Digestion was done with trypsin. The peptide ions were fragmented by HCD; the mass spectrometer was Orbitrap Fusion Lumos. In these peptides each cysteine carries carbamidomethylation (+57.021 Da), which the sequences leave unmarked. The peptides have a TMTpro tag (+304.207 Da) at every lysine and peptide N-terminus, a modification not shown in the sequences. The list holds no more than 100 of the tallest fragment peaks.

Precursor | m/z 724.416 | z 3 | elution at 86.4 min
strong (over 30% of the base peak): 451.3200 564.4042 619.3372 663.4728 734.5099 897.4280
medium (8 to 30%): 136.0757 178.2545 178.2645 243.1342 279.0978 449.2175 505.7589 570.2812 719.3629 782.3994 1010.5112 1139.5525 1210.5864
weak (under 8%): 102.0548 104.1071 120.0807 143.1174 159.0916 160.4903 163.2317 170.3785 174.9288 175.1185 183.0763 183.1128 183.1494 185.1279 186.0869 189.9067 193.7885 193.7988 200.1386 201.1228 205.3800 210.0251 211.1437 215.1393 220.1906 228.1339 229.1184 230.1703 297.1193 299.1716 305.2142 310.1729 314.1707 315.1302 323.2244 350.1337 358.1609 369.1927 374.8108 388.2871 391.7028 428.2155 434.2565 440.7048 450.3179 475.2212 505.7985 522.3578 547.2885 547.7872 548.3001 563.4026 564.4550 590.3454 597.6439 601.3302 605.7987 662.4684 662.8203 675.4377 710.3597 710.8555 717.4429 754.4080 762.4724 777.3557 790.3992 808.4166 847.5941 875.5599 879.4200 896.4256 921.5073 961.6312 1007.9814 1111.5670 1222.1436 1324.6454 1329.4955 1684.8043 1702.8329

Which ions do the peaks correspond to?
- 897.4280: b5
- 451.3200: y1
- 564.4042: y2
- 619.3372: b3
- 663.4728: y3
- 734.5099: y4
- 782.3994: b4
- 1010.5112: b6
- 1139.5525: b7
- 243.1342: internal LE
- 136.0757: imm Y
- 279.0978: internal YD
- 1210.5864: b8
- 548.3001: b2
- 299.1716: internal ANL
- 358.1609: internal DLE
- 305.2142: whole tag
- 1324.6454: b9
- 201.1228: internal DL-CO
- 186.0869: internal NA
- 434.2565: b1
- 228.1339: internal NL
- 229.1184: internal DL
- 297.1193: internal EAN-H2O
- 102.0548: imm E
- 200.1386: internal NL-CO
- 428.2155: internal LEAN
- 847.5941: y5
- 314.1707: internal LEA
- 961.6312: y6
- 754.4080: a4
- 315.1302: internal EAN
- 879.4200: b5-H2O
- 215.1393: internal LE-CO
- 601.3302: b3-H2O
- 185.1279: internal LA
- 350.1337: internal AYD

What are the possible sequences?
ENAYDLEANLAVLK (99%)

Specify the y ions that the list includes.
y1, y2, y3, y4, y5 and y6.

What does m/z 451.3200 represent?
m/z 451.3200 corresponds to y1, i.e. the last residue (K), charge 1+.

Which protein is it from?
Eukaryotic translation initiation factor 3 subunit K (Eif3k, Q9DBZ5), residues 39 to 52.

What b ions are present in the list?
b1, b2, b3, b4, b5, b6, b7, b8 and b9.